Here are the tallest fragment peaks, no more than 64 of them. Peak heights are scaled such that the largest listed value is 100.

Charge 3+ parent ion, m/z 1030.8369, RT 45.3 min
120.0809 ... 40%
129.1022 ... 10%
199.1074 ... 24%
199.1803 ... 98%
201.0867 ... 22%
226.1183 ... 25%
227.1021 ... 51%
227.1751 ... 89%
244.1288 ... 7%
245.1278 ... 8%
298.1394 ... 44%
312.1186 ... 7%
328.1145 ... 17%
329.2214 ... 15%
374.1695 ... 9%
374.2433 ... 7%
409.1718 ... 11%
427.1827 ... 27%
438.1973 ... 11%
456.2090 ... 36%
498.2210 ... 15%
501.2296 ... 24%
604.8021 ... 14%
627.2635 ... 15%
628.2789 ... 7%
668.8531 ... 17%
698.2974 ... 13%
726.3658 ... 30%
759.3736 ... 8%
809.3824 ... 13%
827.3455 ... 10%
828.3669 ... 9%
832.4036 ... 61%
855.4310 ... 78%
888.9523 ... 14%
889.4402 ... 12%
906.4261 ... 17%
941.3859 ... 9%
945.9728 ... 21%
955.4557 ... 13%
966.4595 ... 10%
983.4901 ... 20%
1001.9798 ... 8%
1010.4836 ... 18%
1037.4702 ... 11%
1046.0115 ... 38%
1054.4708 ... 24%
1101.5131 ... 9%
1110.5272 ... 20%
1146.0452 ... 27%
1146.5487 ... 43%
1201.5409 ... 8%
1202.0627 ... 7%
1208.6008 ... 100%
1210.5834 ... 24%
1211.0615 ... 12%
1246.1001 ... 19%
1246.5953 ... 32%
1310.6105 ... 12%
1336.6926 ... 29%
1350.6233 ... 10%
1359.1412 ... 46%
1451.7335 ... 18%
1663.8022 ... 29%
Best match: LLFPEAEAEAENLPDDKPQQPTRPQEQ
P(correct): 99%
Mods: none; Theoretical neutral mass: 3089.4942 Da; Error: -1.7 ppm; Matched intensity: 87%; Cleavages seen: 18 of 26; Species: Homo sapiens; Neutral mass: 3089.489 Da
Peak identities:
1208.6008	y10
199.1803	a2
227.1751	b2
855.4310	y7
832.4036	y14²⁺
227.1021	PE internal
1359.1412	y24²⁺
298.1394	PEA internal
1146.5487	y20²⁺ 13C
120.0809	immonium F
1046.0115	y18²⁺
456.2090	PDDK internal
1246.5953	y22²⁺ 13C
726.3658	y12²⁺
1663.8022	y14
1336.6926	y11
1146.0452	y20²⁺
427.1827	PEAE internal
226.1183	PQ internal
199.1074	PT internal
501.2296	y4
1210.5834	y21²⁺
201.0867	EA internal
945.9728	y16²⁺
983.4901	y8
1110.5272	y19²⁺
1246.1001	y22²⁺
1010.4836	y17²⁺
1451.7335	y12
668.8531	y11²⁺
906.4261	y24³⁺
328.1145	PDD internal
498.2210	PEAEA internal
627.2635	PEAEAE internal
604.8021	y10²⁺
888.9523	y15²⁺
1310.6105	y23²⁺
966.4595	y8-NH3
1350.6233	y24-NH3²⁺
1101.5131	y19-H2O²⁺
374.1695	FPE internal
1001.9798	y17-NH3²⁺
245.1278	FP internal
1202.0627	y21-NH3²⁺
374.2433	b3
244.1288	DK internal

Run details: The sample under study is from Homo sapiens. Frag. method: HCD.